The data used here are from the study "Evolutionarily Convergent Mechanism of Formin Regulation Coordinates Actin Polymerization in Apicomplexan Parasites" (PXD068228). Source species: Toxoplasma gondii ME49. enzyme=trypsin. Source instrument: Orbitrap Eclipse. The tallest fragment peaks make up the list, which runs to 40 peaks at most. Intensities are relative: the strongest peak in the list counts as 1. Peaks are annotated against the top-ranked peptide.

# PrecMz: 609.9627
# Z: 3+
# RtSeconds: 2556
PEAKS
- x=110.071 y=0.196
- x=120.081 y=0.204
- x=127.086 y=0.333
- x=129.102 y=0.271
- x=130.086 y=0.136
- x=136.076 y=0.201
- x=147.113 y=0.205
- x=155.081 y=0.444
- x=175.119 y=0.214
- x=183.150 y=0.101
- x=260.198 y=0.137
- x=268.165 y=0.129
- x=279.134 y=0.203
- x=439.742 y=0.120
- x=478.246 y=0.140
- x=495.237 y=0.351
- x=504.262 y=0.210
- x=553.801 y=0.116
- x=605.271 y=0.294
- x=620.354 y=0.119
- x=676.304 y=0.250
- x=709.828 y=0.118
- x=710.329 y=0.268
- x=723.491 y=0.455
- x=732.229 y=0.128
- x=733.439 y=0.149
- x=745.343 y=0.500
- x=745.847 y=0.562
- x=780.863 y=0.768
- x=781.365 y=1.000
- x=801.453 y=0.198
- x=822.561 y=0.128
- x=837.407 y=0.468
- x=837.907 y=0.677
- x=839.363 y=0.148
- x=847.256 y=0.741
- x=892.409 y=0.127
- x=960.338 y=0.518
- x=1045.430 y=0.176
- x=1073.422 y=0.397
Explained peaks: {"175.119": "y1 +R", "709.828": "y11++", "745.343": "y12++ +A", "780.863": "y13++ +A", "837.407": "y14++ +L", "155.081": "b2 +GP", "268.165": "b3 +L", "127.086": "a2", "745.847": "y12++ iso1", "781.365": "y13++ iso1", "837.907": "y14++ iso1"}
Best candidate: GPLAAEEEREEIEAER
Confidence in the match: 0.90
PTMs: none
Calculated mass: 1826.8646 Da
Precursor mass error: +0.9 ppm
Bonds covered: 5 of 15
Protein match: phosphoserine phosphatase (TGME49_222900, S8GU25)
Species: Toxoplasma gondii
Neutral mass: 1826.866 Da